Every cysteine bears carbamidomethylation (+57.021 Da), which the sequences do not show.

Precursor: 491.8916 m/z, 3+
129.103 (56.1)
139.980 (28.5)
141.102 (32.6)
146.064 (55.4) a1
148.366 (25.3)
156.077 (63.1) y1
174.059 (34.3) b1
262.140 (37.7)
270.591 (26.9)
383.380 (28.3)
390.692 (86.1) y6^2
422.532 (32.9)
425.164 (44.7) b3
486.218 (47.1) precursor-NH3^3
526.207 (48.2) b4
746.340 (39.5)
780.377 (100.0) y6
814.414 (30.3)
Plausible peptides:
- (ac)-MNHTPAPDRQQH (fairly confident, 90%)
Chemical formula: C60H92N22O20S
Calculated mass: 1472.6579 Da
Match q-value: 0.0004
From protein: Ubiquitin carboxyl-terminal hydrolase 7 (LOC113492018, A0A7E5V9X9)
Protein positions: 1-12
Species: Trichoplusia ni

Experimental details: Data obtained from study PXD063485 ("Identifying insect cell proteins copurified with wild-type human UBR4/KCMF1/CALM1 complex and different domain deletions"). The sample derives from Trichoplusia ni. Sample details: strain: High Five cells; material: purified recombinant human UBR4/KCMF1/CALM1 complex with copurified insect proteins; extract: HisTrap affinity and size-exclusion purification. Protein cleavage by Asp-N. MS instrument: Orbitrap Exploris 480 | fragmentation: HCD.